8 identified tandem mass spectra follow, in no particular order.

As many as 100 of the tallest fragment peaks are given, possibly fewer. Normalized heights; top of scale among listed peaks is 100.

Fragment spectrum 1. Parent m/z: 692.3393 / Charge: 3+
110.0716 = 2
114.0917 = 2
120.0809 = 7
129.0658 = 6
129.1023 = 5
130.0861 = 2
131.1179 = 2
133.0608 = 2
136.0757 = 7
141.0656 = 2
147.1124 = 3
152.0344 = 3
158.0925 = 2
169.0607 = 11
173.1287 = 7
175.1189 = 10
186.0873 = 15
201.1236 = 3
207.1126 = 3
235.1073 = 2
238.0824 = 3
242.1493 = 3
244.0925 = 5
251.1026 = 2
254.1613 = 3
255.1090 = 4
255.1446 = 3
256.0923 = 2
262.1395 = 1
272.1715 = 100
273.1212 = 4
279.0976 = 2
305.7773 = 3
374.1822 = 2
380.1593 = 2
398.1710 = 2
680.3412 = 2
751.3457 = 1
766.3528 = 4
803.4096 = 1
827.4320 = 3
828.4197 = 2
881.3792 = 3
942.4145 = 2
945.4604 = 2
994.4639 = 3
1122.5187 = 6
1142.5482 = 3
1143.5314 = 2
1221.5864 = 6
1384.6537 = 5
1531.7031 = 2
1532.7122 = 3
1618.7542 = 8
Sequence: GQSFYVQIDFSRPYDPR
Estimated probability: 90%
Close rivals: none in contention
Modifications: none | Protein match: Coagulation factor XIII A chain (F13A1, P00488)
Interpreted peaks:
175.1189: y1
272.1715: y2
803.4096: y6
828.4197: y13(2+)
945.4604: y15(2+)
186.0873: b2
273.1212: b3
254.1613: y2-H2O
255.1446: y2-NH3
169.0607: b2-NH3
255.1090: b3-H2O
256.0923: b3-NH3
158.0925: a2
207.1126: int SF-CO
235.1073: int SF
242.1493: int QI
251.1026: int YD-CO
279.0976: int YD
380.1593: int SFY-H2O
398.1710: int SFY
120.0809: imm. F
136.0757: imm. Y

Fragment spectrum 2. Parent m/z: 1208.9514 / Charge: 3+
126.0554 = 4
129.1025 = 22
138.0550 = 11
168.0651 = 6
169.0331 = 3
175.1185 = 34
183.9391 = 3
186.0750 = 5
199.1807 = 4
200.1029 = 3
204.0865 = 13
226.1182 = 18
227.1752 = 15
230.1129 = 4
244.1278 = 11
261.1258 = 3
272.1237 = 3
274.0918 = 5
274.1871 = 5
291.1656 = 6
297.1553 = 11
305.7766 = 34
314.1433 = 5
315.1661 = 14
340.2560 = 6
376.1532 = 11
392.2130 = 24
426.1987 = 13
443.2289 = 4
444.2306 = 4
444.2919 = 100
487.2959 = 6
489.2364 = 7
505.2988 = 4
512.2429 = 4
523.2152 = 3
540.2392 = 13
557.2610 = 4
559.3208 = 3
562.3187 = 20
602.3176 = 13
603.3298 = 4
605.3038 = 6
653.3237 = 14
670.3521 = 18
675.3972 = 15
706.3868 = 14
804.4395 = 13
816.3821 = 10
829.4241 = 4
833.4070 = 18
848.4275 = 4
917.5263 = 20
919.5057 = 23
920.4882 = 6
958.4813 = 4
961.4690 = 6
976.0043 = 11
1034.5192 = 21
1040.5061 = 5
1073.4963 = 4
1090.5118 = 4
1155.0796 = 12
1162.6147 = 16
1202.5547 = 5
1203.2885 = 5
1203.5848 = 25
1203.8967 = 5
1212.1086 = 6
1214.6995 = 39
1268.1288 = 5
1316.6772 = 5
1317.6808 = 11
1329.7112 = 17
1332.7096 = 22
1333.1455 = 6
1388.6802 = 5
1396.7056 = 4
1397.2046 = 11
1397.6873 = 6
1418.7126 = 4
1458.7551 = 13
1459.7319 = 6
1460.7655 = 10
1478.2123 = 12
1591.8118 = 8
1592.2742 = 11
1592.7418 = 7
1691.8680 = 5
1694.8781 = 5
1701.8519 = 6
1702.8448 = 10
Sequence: DKAQNLYQELLTQEGQASFQGLKDNVFDGLVR
Estimated probability: 99%
Close rivals: none in contention
Modifications: none | Protein match: Apolipoprotein B-100 (APOB, P04114)
Interpreted peaks:
175.1185: y1
274.1871: y2
444.2919: y4
559.3208: y5
706.3868: y6
919.5057: y8
1034.5192: y9
1162.6147: y10
1332.7096: y12
1460.7655: y13
804.4395: y14(2+)
1694.8781: y15
976.0043: y18(2+)
1040.5061: y19(2+)
1155.0796: y21(2+)
1396.7056: y25(2+)
1591.8118: y28(2+)
244.1278: b2
315.1661: b3
443.2289: b4
557.2610: b5
670.3521: b6
833.4070: b7
961.4690: b8
1090.5118: b9
1203.5848: b10
1316.6772: b11
226.1182: b2-H2O
297.1553: b3-H2O
426.1987: b4-NH3
540.2392: b5-NH3
653.3237: b6-NH3
816.3821: b7-NH3
1073.4963: b9-NH3
1203.2885: p-NH3(3+)
199.1807: int LL-CO
200.1029: int AQ
227.1752: int LL
230.1129: int TQ
314.1433: int AQN
1397.2046: y25(2+) M+1

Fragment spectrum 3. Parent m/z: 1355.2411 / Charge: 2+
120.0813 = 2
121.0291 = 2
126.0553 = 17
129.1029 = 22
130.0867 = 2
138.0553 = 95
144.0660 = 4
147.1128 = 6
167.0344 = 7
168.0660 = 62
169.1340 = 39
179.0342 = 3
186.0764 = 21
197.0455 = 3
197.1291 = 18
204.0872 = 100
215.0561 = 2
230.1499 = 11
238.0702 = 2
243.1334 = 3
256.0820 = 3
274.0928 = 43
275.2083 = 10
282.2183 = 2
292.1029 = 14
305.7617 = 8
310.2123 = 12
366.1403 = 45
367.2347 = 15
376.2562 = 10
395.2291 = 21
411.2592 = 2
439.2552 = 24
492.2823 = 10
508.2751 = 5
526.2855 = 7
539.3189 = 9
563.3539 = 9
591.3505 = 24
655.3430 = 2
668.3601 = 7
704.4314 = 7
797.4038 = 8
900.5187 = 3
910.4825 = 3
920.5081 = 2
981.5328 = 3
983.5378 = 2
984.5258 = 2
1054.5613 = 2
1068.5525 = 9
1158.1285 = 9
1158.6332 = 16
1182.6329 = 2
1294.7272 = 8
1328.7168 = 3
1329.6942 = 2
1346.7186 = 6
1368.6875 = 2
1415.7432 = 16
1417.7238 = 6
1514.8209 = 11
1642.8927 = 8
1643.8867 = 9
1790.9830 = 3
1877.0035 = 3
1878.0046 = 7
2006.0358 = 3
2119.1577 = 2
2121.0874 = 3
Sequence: [Gln->pyro-Glu]-QGLLPVLESFKVSFLSALEEYTKK
Estimated probability: 99%
Close rivals: none in contention
Modifications: cyclisation to pyroglutamate on the N-terminus | Protein match: Apolipoprotein A-I (APOA1, P02647)
Interpreted peaks:
147.1128: y1
275.2083: y2
376.2562: y3
539.3189: y4
668.3601: y5
797.4038: y6
910.4825: y7
981.5328: y8
1068.5525: y9
1328.7168: y11
1415.7432: y12
1514.8209: y13
1642.8927: y14
1877.0035: y16
2006.0358: y17
2119.1577: y18
1158.1285: y20(2+)
395.2291: b4
492.2823: b5
591.3505: b6
704.4314: b7
920.5081: b9
1294.7272: b12
129.1029: y1-H2O
130.0867: y1-NH3
367.2347: a4
563.3539: a6
1346.7186: p-NH3(2+)
310.2123: int LPV
439.2552: int PVLE
526.2855: int PVLES
120.0813: imm. F
1158.6332: y20(2+) M+1
1643.8867: y14 M+1

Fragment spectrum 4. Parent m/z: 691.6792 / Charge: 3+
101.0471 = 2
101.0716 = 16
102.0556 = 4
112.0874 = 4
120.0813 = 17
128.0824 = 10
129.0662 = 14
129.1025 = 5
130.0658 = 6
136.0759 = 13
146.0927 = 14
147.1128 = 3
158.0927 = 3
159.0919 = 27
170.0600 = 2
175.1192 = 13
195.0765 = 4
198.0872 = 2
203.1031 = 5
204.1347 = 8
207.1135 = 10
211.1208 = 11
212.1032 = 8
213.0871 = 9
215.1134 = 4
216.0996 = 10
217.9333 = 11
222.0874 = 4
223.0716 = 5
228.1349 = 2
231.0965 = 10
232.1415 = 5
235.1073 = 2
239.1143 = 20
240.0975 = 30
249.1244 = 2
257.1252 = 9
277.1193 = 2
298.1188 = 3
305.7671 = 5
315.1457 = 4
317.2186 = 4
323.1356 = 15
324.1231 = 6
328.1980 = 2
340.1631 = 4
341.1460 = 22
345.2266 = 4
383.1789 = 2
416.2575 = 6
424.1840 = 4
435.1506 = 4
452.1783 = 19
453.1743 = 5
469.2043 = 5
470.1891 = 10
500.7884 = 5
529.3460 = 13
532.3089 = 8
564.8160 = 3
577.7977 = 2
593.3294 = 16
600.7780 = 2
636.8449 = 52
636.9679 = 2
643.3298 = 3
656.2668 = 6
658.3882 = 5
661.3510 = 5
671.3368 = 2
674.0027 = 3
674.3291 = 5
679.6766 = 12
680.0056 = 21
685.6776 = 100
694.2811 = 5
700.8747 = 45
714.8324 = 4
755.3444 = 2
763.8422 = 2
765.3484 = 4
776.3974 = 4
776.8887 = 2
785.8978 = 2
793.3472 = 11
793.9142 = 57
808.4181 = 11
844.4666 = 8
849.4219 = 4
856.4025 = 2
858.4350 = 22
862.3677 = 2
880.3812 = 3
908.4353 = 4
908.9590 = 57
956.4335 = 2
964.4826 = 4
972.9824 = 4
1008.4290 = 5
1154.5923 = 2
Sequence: QQTEWQSGQRWELALGR
Estimated probability: 99%
Close rivals: none in contention
Modifications: none | Protein match: Apolipoprotein E (APOE, P02649)
Interpreted peaks:
175.1192: y1
232.1415: y2
345.2266: y3
416.2575: y4
529.3460: y5
658.3882: y6
844.4666: y7
500.7884: y8(2+)
564.8160: y9(2+)
593.3294: y10(2+)
636.8449: y11(2+)
700.8747: y12(2+)
793.9142: y13(2+)
858.4350: y14(2+)
908.9590: y15(2+)
972.9824: y16(2+)
257.1252: b2
158.0927: y1-NH3
215.1134: y2-NH3
328.1980: y3-NH3
849.4219: y14-H2O(2+)
964.4826: y16-NH3(2+)
239.1143: b2-H2O
240.0975: b2-NH3
340.1631: b3-H2O
341.1460: b3-NH3
469.2043: b4-H2O
470.1891: b4-NH3
656.2668: b5-NH3
763.8422: b12-H2O(2+)
856.4025: b14-NH3(2+)
101.0716: a1
685.6776: p-H2O(3+)
198.0872: int QS-H2O
203.1031: int TE-CO
213.0871: int TE-H2O
216.0996: int QS
231.0965: int TE
315.1457: int WQ
102.0556: imm. E
112.0874: imm. R-NH3
159.0919: imm. W

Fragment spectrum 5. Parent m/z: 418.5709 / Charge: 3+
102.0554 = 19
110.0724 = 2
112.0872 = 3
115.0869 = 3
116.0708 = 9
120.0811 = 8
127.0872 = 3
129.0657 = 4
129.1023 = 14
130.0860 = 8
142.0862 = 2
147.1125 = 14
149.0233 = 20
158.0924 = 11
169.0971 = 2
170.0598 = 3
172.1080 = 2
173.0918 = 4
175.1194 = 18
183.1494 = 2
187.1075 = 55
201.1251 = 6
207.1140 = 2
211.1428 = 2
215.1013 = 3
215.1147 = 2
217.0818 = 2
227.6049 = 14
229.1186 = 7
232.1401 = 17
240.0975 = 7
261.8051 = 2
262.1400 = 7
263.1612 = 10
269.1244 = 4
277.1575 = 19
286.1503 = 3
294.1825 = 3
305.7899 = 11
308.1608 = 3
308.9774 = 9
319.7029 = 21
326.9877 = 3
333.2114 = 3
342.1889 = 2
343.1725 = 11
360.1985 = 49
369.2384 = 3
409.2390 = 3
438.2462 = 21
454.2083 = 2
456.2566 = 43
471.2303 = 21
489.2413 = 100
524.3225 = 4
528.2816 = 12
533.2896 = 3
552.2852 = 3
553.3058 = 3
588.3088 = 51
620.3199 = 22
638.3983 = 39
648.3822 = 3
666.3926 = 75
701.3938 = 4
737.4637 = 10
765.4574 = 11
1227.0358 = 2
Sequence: ERLGPLVEQGR
Estimated probability: 99%
Close rivals: none in contention
Modifications: none | Protein match: Apolipoprotein E (APOE, P02649)
Interpreted peaks:
175.1194: y1
232.1401: y2
360.1985: y3
489.2413: y4
588.3088: y5
701.3938: y6
286.1503: b2
456.2566: b4
553.3058: b5
277.1575: b5(2+)
666.3926: b6
765.4574: b7
158.0924: y1-NH3
215.1147: y2-NH3
342.1889: y3-H2O
343.1725: y3-NH3
471.2303: y4-H2O
269.1244: b2-NH3
438.2462: b4-H2O
648.3822: b6-H2O
102.0554: a1
638.3983: a6
737.4637: a7
183.1494: int PL-CO
201.1251: int VE-CO
211.1428: int PL
229.1186: int VE
112.0872: imm. R-NH3

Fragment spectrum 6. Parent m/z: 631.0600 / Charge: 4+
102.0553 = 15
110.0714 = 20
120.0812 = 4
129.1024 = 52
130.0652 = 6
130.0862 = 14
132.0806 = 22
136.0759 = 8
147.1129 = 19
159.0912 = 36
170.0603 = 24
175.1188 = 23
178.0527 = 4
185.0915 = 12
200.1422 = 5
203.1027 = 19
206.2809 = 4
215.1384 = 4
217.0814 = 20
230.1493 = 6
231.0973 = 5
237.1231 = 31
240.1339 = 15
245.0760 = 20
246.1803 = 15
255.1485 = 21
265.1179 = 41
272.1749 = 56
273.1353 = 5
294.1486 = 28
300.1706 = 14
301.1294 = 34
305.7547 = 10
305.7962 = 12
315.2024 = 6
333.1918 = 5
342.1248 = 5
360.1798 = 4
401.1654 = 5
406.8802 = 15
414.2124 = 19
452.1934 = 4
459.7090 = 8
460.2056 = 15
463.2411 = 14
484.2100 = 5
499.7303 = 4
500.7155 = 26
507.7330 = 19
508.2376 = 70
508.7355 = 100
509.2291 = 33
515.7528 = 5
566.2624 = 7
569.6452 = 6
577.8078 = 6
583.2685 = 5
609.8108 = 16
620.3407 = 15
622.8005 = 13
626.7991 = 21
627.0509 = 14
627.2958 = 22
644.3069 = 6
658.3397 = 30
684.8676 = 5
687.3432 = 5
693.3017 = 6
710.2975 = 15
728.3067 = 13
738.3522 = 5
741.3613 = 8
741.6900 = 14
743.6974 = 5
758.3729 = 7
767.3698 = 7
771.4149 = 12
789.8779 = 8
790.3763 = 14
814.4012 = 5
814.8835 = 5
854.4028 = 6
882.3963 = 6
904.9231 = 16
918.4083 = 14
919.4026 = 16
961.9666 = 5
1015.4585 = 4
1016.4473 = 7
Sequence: WIYHLTEGSTDLRTEGRPDM[Oxidation]K
Estimated probability: 90%
Close rivals: none in contention
Modifications: oxidation on M20 | Protein match: Apolipoprotein M (APOM, O95445)
Interpreted peaks:
147.1129: y1
294.1486: y2
360.1798: y6(2+)
609.8108: y10(2+)
406.8802: y10(3+)
789.8779: y14(2+)
854.4028: y15(2+)
904.9231: y16(2+)
741.3613: y19(3+)
300.1706: b2
463.2411: b3
129.1024: y1-H2O
130.0862: y1-NH3
230.1493: y2-CH4SO
272.1749: a2
626.7991: p-NH3(4+)
414.2124: int IYH
102.0553: imm. E
110.0714: imm. H
136.0759: imm. Y
159.0912: imm. W
627.0509: p-NH3(4+) M+1
627.2958: p-NH3(4+) M+2
741.6900: y19(3+) M+1
790.3763: y14(2+) M+1

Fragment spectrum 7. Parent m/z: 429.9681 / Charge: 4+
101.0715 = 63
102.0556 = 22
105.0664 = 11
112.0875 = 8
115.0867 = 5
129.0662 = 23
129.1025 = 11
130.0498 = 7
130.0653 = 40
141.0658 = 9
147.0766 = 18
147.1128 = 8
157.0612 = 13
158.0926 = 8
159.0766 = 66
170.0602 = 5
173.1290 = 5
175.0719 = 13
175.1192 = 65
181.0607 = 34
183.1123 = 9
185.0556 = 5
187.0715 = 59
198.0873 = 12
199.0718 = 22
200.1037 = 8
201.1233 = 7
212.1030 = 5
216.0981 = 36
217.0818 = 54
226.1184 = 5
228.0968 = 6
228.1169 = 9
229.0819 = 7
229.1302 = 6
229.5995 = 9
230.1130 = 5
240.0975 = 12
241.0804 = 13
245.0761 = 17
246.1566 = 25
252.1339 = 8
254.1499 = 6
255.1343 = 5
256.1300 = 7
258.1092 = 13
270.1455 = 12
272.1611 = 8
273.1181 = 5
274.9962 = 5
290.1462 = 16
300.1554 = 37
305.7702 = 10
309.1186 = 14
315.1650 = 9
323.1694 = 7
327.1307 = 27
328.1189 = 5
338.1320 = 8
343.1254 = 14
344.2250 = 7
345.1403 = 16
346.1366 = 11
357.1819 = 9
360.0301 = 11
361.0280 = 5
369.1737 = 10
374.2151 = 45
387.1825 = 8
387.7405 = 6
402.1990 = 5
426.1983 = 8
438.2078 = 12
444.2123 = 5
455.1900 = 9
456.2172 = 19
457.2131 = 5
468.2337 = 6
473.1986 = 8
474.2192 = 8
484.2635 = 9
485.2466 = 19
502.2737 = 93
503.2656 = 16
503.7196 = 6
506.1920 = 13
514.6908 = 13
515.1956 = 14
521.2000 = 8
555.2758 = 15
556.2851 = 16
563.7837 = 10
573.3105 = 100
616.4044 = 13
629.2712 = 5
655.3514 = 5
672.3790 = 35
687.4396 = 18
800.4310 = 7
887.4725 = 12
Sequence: DALSSVQESQVAQQAR
Estimated probability: 99%
Close rivals: none in contention
Modifications: none | Protein match: Apolipoprotein C-III (APOC3, P02656)
Interpreted peaks:
175.1192: y1
246.1566: y2
374.2151: y3
502.2737: y4
573.3105: y5
672.3790: y6
800.4310: y7
887.4725: y8
187.0715: b2
300.1554: b3
474.2192: b5
158.0926: y1-NH3
229.1302: y2-NH3
484.2635: y4-H2O
485.2466: y4-NH3
556.2851: y5-NH3
655.3514: y6-NH3
563.7837: y10-H2O(2+)
369.1737: b4-H2O
555.2758: b6-H2O
159.0766: a2
272.1611: a3
147.0766: int SS-CO
157.0612: int SS-H2O
173.1290: int LS-CO
175.0719: int SS
183.1123: int LS-H2O
198.0873: int SQ-H2O
199.0718: int ES-H2O
200.1037: int AQ
201.1233: int LS
216.0981: int SQ
217.0818: int ES
230.1130: int QE-CO
240.0975: int QE-H2O
258.1092: int QE
315.1650: int SVQ
327.1307: int QES-H2O
345.1403: int QES
402.1990: int SSVQ
444.2123: int SVQE
473.1986: int QESQ
101.0715: imm. Q
102.0556: imm. E
112.0875: imm. R-NH3

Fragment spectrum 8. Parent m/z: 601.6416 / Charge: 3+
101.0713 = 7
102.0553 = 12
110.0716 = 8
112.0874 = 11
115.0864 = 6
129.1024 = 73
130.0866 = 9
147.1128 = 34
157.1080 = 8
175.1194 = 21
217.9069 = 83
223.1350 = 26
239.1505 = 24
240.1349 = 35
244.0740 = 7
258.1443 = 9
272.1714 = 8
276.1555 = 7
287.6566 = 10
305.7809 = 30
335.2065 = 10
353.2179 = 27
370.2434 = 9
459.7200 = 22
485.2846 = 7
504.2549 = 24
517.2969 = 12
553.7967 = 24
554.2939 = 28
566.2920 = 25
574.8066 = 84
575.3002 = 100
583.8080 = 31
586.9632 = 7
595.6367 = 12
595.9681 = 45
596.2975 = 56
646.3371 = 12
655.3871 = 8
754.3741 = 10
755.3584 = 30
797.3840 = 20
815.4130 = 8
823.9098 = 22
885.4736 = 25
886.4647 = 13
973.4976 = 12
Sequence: RLQSIGTENTEENRR
Estimated probability: 95%
Close rivals: none in contention
Modifications: none | Protein match: Fructose-bisphosphate aldolase A (ALDOA, P04075)
Interpreted peaks:
175.1194: y1
223.1350: y3(2+)
287.6566: y4(2+)
459.7200: y7(2+)
823.9098: y14(2+)
485.2846: b4
655.3871: b6
885.4736: b8
157.1080: y1-H2O
595.6367: p-H2O(3+)
595.9681: p-NH3(3+)
101.0713: imm. Q
102.0553: imm. E
112.0874: imm. R-NH3
596.2975: p-NH3(3+) M+1

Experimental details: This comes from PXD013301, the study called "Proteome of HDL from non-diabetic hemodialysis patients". Sample species: Homo sapiens. The study characterises the protein composition of HDL particles isolated from plasma of non-diabetic hemodialysis patients and compares it with HDL from healthy potential kidney donors. Label-free quantification identifies HDL proteins that are more or less abundant in hemodialysis patients. The peptides come from proteins digested with trypsin. Source instrument: Q Exactive.